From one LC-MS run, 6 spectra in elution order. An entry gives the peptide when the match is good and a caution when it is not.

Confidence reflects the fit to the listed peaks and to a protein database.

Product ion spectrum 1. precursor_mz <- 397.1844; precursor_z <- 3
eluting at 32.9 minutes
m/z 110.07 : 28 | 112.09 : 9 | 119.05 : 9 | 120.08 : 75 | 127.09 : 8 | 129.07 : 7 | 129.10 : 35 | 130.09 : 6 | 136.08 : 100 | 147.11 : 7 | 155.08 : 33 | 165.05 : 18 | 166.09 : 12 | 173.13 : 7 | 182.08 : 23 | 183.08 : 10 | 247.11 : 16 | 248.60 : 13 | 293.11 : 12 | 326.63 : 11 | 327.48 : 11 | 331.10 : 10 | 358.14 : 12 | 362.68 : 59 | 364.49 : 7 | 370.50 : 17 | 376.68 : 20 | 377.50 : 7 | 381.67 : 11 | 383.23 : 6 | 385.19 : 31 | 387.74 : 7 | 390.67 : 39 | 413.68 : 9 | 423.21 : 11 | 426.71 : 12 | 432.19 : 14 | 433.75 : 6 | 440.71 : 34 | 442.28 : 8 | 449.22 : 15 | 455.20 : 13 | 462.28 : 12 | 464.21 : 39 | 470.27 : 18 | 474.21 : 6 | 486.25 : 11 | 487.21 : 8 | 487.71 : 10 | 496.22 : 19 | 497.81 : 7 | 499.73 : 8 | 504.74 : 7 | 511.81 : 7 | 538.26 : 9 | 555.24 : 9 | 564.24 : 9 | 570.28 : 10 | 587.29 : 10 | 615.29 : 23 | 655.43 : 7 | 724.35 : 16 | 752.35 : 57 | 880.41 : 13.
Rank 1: HWNEGKQAGY [moderate]
Interpreted peaks:
imm. H: 110.07
imm. Y: 136.08
y1: 182.08
b6++: 376.68
b7-NH3++: 432.19
b7++: 440.71
b9-NH3++: 496.22
b9++: 504.74
a6: 724.35
b6: 752.35
b7: 880.41

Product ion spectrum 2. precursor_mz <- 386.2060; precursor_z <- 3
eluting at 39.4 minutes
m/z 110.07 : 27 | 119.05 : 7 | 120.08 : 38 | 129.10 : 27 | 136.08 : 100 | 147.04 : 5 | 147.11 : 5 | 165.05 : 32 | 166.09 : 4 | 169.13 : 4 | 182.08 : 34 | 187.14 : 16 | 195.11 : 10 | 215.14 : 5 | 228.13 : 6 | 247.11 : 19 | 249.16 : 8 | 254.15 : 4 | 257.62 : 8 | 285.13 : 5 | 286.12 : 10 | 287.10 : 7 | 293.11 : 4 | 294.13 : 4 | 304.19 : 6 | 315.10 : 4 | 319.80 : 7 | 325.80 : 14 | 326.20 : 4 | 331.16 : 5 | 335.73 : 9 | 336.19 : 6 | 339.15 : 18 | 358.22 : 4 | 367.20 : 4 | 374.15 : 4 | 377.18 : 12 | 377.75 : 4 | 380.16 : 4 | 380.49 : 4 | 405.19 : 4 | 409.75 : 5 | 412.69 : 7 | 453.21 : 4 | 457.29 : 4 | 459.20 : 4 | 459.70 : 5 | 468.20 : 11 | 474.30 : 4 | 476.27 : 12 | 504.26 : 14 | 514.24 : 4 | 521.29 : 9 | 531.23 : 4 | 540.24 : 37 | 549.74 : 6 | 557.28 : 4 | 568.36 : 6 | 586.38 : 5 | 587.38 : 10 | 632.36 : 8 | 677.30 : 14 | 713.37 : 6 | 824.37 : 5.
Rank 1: RTM(+15.99)VKTLEY [very strong]
Mods: oxidation on M3; Taxon: Homo sapiens
Interpreted peaks:
imm. Y: 136.08
y1: 182.08
y2-H2O: 293.11
b6++: 367.20
b3: 405.19
a4: 476.27
b4: 504.26
b5-CH4SO: 568.36
b5: 632.36

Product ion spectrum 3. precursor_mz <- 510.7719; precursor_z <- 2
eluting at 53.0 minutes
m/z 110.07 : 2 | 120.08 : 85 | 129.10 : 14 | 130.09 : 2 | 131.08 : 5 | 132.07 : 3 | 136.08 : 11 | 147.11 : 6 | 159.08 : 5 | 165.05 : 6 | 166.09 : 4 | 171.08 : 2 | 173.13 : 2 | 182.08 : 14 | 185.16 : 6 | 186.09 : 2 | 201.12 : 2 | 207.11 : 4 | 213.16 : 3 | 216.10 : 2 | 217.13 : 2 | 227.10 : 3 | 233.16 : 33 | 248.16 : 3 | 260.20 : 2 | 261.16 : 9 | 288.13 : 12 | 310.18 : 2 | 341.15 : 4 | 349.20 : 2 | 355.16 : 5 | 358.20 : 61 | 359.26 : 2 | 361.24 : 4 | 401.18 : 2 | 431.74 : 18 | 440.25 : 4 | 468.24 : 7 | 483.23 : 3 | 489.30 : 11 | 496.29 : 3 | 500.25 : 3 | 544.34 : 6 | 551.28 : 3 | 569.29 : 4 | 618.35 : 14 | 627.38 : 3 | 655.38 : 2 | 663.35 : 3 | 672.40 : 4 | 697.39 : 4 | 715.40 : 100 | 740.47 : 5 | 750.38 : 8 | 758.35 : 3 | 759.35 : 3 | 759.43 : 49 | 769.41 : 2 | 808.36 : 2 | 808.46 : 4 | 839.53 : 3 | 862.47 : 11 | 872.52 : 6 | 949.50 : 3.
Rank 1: ASFPEGALTK [very strong]
Mods: none; Taxon: Homo sapiens
Interpreted peaks:
imm. F: 120.08
y1-H2O: 129.10
y1-NH3: 130.09
a2: 131.08
y1: 147.11
b2: 159.08
PE internal: 227.10
y2: 248.16
b3-H2O: 288.13
y7-H2O++: 349.20
PEGA internal: 355.16
y7++: 358.20
y3: 361.24
y8++: 431.74
PEGAL internal: 468.24
y5: 489.30
PEGALT internal: 569.29
y6: 618.35
y7-H2O: 697.39
y7: 715.40
y8: 862.47
y9: 949.50

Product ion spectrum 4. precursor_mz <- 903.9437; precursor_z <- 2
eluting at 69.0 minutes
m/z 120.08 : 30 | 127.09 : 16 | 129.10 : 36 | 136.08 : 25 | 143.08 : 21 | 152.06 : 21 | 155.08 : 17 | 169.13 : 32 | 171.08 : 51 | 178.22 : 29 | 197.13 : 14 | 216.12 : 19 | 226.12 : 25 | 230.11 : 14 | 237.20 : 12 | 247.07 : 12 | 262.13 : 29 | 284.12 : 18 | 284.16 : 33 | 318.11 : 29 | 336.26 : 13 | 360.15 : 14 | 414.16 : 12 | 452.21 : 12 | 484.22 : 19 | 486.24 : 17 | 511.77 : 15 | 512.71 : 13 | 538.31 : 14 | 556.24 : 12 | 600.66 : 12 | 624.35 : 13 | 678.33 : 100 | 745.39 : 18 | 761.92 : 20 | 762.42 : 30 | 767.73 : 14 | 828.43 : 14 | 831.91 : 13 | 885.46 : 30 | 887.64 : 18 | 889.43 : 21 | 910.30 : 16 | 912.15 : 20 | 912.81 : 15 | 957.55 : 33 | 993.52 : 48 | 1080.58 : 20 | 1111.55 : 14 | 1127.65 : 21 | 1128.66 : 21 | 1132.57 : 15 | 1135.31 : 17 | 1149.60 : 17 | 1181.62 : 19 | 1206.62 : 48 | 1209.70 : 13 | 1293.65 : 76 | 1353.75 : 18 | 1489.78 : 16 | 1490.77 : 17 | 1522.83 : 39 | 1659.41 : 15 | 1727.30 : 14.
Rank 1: MDAPVSGGVGAARSGNLTF [strong]
Mods: none; Taxon: Homo sapiens
Interpreted peaks:
imm. F: 120.08
b2: 247.07
DAP internal: 284.12
PVS internal: 284.16
b3: 318.11
y16++: 745.39
y10: 993.52
y12-NH3: 1132.57
y12: 1149.60
y13: 1206.62
y14: 1293.65
y16: 1489.78

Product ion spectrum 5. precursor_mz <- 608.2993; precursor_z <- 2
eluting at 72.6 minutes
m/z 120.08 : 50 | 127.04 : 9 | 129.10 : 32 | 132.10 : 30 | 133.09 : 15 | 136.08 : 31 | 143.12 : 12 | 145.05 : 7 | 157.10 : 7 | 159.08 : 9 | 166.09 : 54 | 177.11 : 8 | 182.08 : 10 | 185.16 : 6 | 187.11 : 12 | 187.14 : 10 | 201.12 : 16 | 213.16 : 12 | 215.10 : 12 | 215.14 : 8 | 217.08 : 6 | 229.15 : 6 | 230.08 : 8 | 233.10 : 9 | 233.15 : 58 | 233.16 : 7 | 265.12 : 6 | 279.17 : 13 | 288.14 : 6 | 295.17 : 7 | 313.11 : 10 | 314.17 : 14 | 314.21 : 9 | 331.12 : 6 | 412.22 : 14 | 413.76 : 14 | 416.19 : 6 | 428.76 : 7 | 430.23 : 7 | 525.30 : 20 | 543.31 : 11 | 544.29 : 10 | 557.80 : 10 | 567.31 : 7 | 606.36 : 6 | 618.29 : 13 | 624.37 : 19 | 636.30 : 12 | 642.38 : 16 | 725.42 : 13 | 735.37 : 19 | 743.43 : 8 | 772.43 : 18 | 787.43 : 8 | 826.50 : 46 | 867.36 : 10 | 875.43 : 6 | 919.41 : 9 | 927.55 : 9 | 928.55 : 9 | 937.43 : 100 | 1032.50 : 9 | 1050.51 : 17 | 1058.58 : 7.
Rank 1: KQYESVSDLF [strong]
Mods: none; Taxon: Homo sapiens
Interpreted peaks:
imm. F: 120.08
imm. Y: 136.08
y1: 166.09
y2: 279.17
b5-H2O: 618.29
b5: 636.30
b6: 735.37
b8-H2O: 919.41
b8: 937.43
b9-H2O: 1032.50
b9: 1050.51

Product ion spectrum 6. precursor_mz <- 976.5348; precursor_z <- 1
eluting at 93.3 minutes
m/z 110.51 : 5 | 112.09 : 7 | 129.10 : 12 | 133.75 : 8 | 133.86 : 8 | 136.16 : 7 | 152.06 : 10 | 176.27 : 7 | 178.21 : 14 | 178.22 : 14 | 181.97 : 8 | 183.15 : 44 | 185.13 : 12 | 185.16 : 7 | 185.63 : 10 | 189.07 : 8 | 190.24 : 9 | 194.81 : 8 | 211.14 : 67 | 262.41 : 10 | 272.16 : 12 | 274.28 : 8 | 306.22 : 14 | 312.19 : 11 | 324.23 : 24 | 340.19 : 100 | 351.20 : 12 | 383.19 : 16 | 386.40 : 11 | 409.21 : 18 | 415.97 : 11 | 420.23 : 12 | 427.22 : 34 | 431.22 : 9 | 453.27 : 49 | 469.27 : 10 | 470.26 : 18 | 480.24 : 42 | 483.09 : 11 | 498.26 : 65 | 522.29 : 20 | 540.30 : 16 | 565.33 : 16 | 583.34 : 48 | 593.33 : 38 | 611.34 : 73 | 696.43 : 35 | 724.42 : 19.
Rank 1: LPLESALSF [very strong]
Mods: none; Taxon: Homo sapiens
Interpreted peaks:
a2: 183.15
b2: 211.14
SAL internal: 272.16
b3: 324.23
PLE internal: 340.19
PLES internal: 427.22
b4: 453.27
PLESA internal: 498.26
b5-H2O: 522.29
b5: 540.30
a6: 583.34
b6-H2O: 593.33
b6: 611.34
a7: 696.43
b7: 724.42

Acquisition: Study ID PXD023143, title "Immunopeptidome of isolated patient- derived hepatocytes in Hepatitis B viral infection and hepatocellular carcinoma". The sample was prepared from Homo sapiens. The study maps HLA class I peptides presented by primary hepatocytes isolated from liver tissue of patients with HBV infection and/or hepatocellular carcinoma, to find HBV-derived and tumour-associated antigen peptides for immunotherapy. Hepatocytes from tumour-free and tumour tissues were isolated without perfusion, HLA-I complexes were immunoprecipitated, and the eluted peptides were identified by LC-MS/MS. Sample details: extract: HLA-I bound peptides (immunoprecipitation). Keep in mind that nobody digested this sample with a protease before measuring it. The mass spectrometer used was Orbitrap Fusion Lumos, with HCD as the fragmentation method.